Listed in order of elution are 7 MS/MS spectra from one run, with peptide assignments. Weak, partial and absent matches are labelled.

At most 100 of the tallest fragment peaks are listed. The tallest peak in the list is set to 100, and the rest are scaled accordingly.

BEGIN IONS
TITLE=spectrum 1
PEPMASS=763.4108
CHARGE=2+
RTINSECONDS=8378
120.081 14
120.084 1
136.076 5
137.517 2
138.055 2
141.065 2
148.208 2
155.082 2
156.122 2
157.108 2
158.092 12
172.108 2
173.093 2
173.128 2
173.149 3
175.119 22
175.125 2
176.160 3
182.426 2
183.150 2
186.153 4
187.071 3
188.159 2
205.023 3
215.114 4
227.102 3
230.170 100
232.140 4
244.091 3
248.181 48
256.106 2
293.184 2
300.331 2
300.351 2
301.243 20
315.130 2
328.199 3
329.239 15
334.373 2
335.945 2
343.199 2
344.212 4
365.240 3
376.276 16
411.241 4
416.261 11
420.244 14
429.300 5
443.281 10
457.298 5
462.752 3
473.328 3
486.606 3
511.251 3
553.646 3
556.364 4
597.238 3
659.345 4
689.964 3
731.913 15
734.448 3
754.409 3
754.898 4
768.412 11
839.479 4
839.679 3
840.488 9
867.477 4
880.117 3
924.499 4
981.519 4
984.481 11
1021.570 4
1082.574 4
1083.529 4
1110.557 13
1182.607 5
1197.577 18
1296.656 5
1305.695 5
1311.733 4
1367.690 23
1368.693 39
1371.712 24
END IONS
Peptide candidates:
1) (tmt)-VNVD(-h2o)EVGGEALGR	low, 60%
2) (tmt)-VNVDE(-h2o)VGGEALGR	very low, 25%
Neutral mass: 1524.807 Da
Assigned peaks, taking the likeliest candidate:
157.108 y1-18
158.092 y1-17
175.119 y1
215.114 y2-17
230.170 intact tag
232.140 y2
244.091 GGE internal
301.243 a1
315.130 GGEA internal
328.199 y3-17
329.239 b1
416.261 y4
443.281 b2
659.345 y7
754.409 parent-18(2+)
754.898 parent-17(2+)
768.412 b5
839.479 a6
867.477 b6
924.499 b7
981.519 b8
984.481 y10
1082.574 a9
1110.557 b9
1197.577 y12

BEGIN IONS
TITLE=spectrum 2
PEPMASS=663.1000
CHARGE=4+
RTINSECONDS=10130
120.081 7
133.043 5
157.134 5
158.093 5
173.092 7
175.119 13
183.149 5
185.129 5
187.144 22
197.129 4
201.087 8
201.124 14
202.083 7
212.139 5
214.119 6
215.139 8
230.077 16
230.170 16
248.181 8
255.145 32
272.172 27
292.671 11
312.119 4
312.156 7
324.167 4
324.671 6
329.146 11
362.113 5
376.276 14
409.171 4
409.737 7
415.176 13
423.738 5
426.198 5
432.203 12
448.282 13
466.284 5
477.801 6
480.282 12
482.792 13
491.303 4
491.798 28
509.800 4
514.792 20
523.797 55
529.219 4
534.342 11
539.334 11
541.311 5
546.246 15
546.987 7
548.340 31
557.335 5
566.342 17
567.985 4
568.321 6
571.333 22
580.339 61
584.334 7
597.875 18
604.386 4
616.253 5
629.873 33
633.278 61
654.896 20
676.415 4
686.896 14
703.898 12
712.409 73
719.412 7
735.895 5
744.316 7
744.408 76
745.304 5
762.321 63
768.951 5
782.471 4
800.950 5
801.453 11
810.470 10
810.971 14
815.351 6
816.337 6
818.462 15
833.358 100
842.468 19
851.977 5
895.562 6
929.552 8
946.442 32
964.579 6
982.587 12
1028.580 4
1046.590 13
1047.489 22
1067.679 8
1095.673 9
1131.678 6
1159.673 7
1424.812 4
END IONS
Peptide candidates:
1) (tmt)-M(ox)RDVVLSIVNDLTIAESNC(cam)PR as its M+2 isotope	high, 99%
Modified residues: a TMT 6/10/11-plex tag on the N-terminus, oxidation on M1 and carbamidomethylation on C19; Molecular formula: C108[13C]4H192N31[15N]O37S2; Calculated mass: 2646.3672 Da; Backbone bonds with an ion: 17 of 20; Neutral mass: 2648.371 Da (M+2 peak)
Assigned peaks:
133.043 imm(C(cam))
157.134 IA-28 internal
158.093 y1-17
173.092 AE-28 internal
175.119 y1
185.129 IA internal
187.144 LT-28 internal
197.129 LT-18 internal
201.087 AE internal
201.124 LS internal
202.083 SN internal
214.119 VN internal
215.139 LT internal
230.077 ND internal
230.170 intact tag
255.145 y2-17
272.172 y2
324.671 b3(2+)
329.146 VND internal
362.113 SNC(cam) internal
415.176 y3-17
423.738 b5(2+)
432.203 y3
480.282 b6(2+)
514.792 b7-18(2+)
523.797 b7(2+)
529.219 y4-17
546.246 y4
571.333 b8-18(2+)
580.339 b8(2+)
584.334 b3-64
616.253 y5-17
629.873 b9(2+)
633.278 y5
686.896 b10(2+)
735.895 b11-17(2+)
744.316 y6-18
744.408 b11(2+)
762.321 y6
782.471 b5-64
800.950 b12(2+)
801.453 b12(2+) M+1
815.351 y7-18
816.337 y7-17
833.358 y7
842.468 b13-18(2+)
895.562 b6-64
946.442 y8
982.587 b7-64
1028.580 b7-18
1046.590 b7
1047.489 y9
1095.673 b8-64
1131.678 a8
1159.673 b8

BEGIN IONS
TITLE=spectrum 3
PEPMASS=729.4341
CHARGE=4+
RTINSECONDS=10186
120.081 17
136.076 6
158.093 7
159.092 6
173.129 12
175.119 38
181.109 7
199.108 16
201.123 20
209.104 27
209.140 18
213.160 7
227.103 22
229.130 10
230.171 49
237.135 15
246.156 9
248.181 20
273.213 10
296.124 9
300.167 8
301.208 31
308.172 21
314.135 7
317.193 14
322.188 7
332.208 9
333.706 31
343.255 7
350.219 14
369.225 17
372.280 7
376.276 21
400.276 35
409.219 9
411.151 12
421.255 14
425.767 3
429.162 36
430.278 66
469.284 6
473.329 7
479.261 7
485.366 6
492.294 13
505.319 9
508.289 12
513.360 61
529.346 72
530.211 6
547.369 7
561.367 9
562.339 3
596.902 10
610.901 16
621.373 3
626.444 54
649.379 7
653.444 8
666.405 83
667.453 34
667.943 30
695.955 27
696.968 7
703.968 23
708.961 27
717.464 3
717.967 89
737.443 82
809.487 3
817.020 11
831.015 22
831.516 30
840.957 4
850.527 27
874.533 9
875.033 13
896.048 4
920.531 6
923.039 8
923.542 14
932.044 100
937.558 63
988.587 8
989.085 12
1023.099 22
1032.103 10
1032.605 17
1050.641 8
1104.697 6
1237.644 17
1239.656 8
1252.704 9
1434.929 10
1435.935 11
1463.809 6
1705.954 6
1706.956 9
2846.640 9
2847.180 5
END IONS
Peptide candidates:
1) (tmt)-AVLIPIREVLTPESDISIAHVLAAR as its M+2 isotope	high, 99%
Modified residues: a TMT 6/10/11-plex tag on the N-terminus; Molecular formula: C129[13C]4H227N34[15N]O37; Calculated mass: 2911.7062 Da; Backbone bonds with an ion: 19 of 24; Neutral mass: 2913.707 Da (M+2 peak)
Assigned peaks:
158.093 y1-17
173.129 IS-28 internal
175.119 y1
181.109 AH-28 internal
199.108 TP internal
201.123 IS internal
209.104 AH internal
209.140 HV-28 internal
213.160 VL internal
227.103 PE internal
229.130 y2-17
230.171 intact tag
237.135 HV internal
246.156 y2
273.213 a1
296.124 PES-18 internal
300.167 y3-17
301.208 b1
308.172 AHV internal
314.135 PES internal
317.193 y3
322.188 IAH internal
333.706 y6(2+)
350.219 HVL internal
369.225 y7(2+)
372.280 a2
400.276 b2
409.219 SIAH internal
421.255 IAHV internal
425.767 y8(2+)
429.162 PESD internal
430.278 y4
469.284 y9(2+)
485.366 a3
513.360 b3
529.346 y5
561.367 b8(2+)
610.901 b9(2+)
626.444 b4
649.379 y6-17
666.405 y6
708.961 b11-18(2+)
717.967 b11(2+)
737.443 y7
831.015 b13(2+)
831.516 b13(2+) M+1
850.527 y8
874.533 b14(2+)
875.033 b14(2+) M+1
920.531 y9-17
923.039 b15-18(2+)
923.542 b15-18(2+) M+1
932.044 b15(2+)
937.558 y9
988.587 b16(2+)
989.085 b16(2+) M+1
1023.099 b17-18(2+)
1032.103 b17(2+)
1032.605 b17(2+) M+1
1050.641 y10
1104.697 b8-17
1252.704 y12
1434.929 b11
1435.935 b11 M+1

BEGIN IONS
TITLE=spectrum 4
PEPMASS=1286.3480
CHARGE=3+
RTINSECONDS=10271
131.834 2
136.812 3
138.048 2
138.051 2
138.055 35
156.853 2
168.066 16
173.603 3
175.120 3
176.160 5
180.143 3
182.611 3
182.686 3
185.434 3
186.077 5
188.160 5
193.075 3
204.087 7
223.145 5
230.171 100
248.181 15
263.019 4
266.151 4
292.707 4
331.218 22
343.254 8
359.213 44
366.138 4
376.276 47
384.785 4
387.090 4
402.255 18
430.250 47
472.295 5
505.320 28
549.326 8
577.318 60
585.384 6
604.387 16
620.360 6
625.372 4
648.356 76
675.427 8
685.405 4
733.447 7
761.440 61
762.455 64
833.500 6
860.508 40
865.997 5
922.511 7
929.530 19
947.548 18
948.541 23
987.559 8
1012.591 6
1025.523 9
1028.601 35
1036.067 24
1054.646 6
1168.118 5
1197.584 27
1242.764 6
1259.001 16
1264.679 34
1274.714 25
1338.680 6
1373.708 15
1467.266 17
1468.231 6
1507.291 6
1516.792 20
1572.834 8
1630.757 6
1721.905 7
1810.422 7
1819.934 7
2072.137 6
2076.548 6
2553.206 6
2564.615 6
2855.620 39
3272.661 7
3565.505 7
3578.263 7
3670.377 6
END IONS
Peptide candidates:
1) (tmt)-EAFAIVSVPVSEIRDLDFANDASSM(ox)LASAVEK(tmt) as its M+1 isotope	fairly high, 90%
Modified residues: a TMT 6/10/11-plex tag on the N-terminus, oxidation on M25 and a TMT 6/10/11-plex tag on K32; Molecular formula: C164[13C]8H277N39[15N]2O56S; Calculated mass: 3855.0018 Da; Backbone bonds with an ion: 15 of 31; Neutral mass: 3856.022 Da (M+1 peak)
Assigned peaks:
230.171 intact tag
331.218 a1
359.213 b1
376.276 y1
402.255 a2
430.250 b2
505.320 y2
549.326 a3
577.318 b3
604.387 y3
620.360 a4
648.356 b4
675.427 y4
733.447 a5
761.440 b5
762.455 y5
833.500 y6
860.508 b6
929.530 b7-18
947.548 b7
1028.601 b8-18
1036.067 b17(2+)
1264.679 parent-64(3+)
1274.714 y11-64
1338.680 b23(2+)

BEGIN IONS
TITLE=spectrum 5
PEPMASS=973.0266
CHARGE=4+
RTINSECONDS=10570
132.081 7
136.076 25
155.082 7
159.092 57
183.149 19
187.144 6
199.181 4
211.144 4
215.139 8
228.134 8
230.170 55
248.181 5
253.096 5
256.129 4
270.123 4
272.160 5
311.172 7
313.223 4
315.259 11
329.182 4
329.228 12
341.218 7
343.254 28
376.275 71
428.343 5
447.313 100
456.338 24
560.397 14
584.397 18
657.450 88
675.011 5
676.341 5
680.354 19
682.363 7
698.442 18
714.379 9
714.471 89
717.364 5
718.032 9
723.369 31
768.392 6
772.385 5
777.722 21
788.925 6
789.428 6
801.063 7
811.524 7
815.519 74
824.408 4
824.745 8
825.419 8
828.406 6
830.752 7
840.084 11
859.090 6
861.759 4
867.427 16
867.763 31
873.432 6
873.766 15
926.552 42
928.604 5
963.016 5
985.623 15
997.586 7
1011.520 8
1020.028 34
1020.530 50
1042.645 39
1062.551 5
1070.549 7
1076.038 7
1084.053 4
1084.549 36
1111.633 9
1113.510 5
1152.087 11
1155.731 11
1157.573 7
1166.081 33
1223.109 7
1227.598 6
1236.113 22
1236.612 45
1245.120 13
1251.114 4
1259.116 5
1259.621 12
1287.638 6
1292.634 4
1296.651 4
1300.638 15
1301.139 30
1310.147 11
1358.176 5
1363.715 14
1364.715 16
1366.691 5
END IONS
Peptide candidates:
1) (tmt)-LIQNLDANHDGRISFDEYWTLIGGITGPIAK(tmt) as its M+3 isotope	high, 99%
Modified residues: a TMT 6/10/11-plex tag on the N-terminus and a TMT 6/10/11-plex tag on K31; Molecular formula: C171[13C]8H279N43[15N]2O51; Calculated mass: 3885.0831 Da; Backbone bonds with an ion: 25 of 30; Neutral mass: 3888.077 Da (M+3 peak)
Assigned peaks:
136.076 imm(Y)
155.082 GP internal
159.092 imm(W)
183.149 PI-28 internal
187.144 TL-28 internal
211.144 PI internal
215.139 TL internal
228.134 NL internal
230.170 intact tag
256.129 TGP internal
272.160 GIT internal
315.259 a1
329.182 GGIT internal
329.228 y4(2+)
341.218 LIGG internal
343.254 b1
376.275 y1
428.343 a2
447.313 y2
456.338 b2
560.397 y3
584.397 b3
657.450 y4
680.354 b16(3+)
682.363 b10(2+)
698.442 b4
714.471 y5
723.369 b17(3+)
777.722 b18(3+)
788.925 b12(2+)
789.428 b12(2+) M+1
811.524 b5
815.519 y6
873.432 b20(3+)
873.766 b20(3+) M+1
926.552 b6
928.604 y7
985.623 y8
997.586 b7
1011.520 b16-17(2+)
1020.028 b16(2+)
1020.530 b16(2+) M+1
1042.645 y9
1076.038 b17-17(2+)
1084.549 b17(2+)
1111.633 b8
1155.731 y10
1157.573 b18-17(2+)
1166.081 b18(2+)
1259.116 b19(2+)
1259.621 b19(2+) M+1
1300.638 b20-18(2+)
1301.139 b20-17(2+)
1363.715 b10
1364.715 b10 M+1

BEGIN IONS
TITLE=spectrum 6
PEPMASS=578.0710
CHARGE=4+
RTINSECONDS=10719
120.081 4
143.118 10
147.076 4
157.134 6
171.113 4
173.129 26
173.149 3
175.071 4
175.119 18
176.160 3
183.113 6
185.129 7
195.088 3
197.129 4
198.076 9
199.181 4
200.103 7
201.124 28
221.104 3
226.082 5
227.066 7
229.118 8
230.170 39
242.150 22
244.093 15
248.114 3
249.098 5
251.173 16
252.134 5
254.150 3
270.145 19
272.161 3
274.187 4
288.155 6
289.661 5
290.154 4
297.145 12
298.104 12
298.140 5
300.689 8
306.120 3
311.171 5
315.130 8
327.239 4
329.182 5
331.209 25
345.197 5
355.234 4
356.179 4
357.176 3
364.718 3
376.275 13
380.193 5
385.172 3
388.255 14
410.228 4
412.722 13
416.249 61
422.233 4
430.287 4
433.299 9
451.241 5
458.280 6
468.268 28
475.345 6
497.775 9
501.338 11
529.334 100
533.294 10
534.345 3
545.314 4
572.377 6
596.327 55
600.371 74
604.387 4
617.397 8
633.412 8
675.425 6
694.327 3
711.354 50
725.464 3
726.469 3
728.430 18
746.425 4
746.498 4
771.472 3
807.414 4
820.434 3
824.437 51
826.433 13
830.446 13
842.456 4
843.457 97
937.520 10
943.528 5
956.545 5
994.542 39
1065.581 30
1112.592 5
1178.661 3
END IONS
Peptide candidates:
1) (tmt)-WIAQDLSSLAGLLDQHGVR as its M+1 isotope	high, 99%
Modified residues: a TMT 6/10/11-plex tag on the N-terminus; Molecular formula: C100[13C]4H167N28[15N]O30; Calculated mass: 2307.2538 Da; Backbone bonds with an ion: 17 of 18; Neutral mass: 2308.255 Da (M+1 peak)
Assigned peaks:
143.118 GL-28 internal
147.076 SS-28 internal
157.134 IA-28 internal
171.113 GL internal
173.129 LS-28 internal
175.071 SS internal
175.119 y1
183.113 LS-18 internal
185.129 IA internal
195.088 HG internal
200.103 AQ internal
201.124 LS internal
229.118 DL internal
230.170 intact tag
242.150 LAG internal
244.093 QD internal
254.150 SLA-18 internal
270.145 LSS-18 internal
272.161 SLA internal
274.187 y2
288.155 LSS internal
290.154 y5-17(2+)
315.130 AQD internal
329.182 SLAG internal
331.209 y3
355.234 LAGL internal
356.179 y6(2+)
357.176 QDL internal
388.255 a1
412.722 y7(2+)
416.249 b1
451.241 y4-17
468.268 y4
497.775 y9(2+)
501.338 a2
529.334 b2
533.294 y10(2+)
572.377 a3
596.327 y5
600.371 b3
694.327 y6-17
711.354 y6
728.430 b4
807.414 y7-17
824.437 y7
826.433 b5-17
843.457 b5
937.520 y8
956.545 b6
994.542 y9
1065.581 y10
1112.592 b8-18
1178.661 y11

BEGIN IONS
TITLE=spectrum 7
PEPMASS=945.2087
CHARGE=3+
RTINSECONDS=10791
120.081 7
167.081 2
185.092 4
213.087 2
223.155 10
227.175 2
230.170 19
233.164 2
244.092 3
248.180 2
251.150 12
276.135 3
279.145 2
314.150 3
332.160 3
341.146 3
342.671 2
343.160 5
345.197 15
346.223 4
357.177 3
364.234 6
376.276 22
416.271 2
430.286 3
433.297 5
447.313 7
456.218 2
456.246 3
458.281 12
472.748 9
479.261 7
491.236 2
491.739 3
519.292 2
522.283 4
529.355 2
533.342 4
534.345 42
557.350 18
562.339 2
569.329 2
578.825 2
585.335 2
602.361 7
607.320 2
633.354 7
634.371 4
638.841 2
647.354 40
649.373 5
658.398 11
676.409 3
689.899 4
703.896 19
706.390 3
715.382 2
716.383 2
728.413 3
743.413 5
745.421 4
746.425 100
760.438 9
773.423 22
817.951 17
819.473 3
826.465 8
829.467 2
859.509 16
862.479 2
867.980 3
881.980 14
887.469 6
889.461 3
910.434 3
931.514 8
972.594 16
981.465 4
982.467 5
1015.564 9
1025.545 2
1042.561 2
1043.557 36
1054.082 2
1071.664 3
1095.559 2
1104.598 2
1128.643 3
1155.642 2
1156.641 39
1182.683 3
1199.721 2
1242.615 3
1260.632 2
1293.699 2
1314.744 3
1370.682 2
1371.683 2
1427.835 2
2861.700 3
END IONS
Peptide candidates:
1) (tmt)-DIVTN(deam)NGVIHLIDQVLIPDSAK(tmt)	fairly high, 95%
2) (tmt)-DIVTNN(deam)GVIHLIDQVLIPDSAK(tmt)	very low, 5%
Modified residues: a TMT 6/10/11-plex tag on the N-terminus, deamidation on N5 and a TMT 6/10/11-plex tag on K22; Molecular formula: C121[13C]8H215N29[15N]2O39; Calculated mass: 2832.6003 Da; Backbone bonds with an ion: 20 of 21; Neutral mass: 2832.604 Da
Assigned peaks, taking the likeliest candidate:
185.092 PD-28 internal
213.087 PD internal
223.155 IH-28 internal
227.175 LI internal
230.170 intact tag
244.092 DQ internal
251.150 IH internal
343.160 DQV internal
345.197 b1
357.177 IDQ internal
364.234 IHL internal
376.276 y1
430.286 a2
447.313 y2
456.246 IDQV internal
458.281 b2
479.261 HLID internal
529.355 a3
534.345 y3
557.350 b3
638.841 b10-17(2+)
647.354 b10(2+)
649.373 y4
658.398 b4
703.896 b11(2+)
728.413 y5-18
746.425 y5
760.438 b12(2+)
773.423 b5
817.951 b13(2+)
859.509 y6
881.980 b14(2+)
887.469 b6
931.514 b15(2+)
972.594 y7
1015.564 a8
1025.545 b8-18
1043.557 b8
1071.664 y8
1128.643 a9
1156.641 b9
1182.683 y9-17
1199.721 y9
1293.699 b10
1314.744 y10
1427.835 y11

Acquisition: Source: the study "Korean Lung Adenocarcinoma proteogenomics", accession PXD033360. Organism: Homo sapiens. Conditions of this sample: material: lung tissue; clinical group: never-smoker lung adenocarcinoma without EGFR or ALK alteration; extract: tryptic peptides, high-pH reversed-phase fraction, global proteome; fraction: 20. Proteolysis: trypsin. These are HCD spectra acquired on Q Exactive.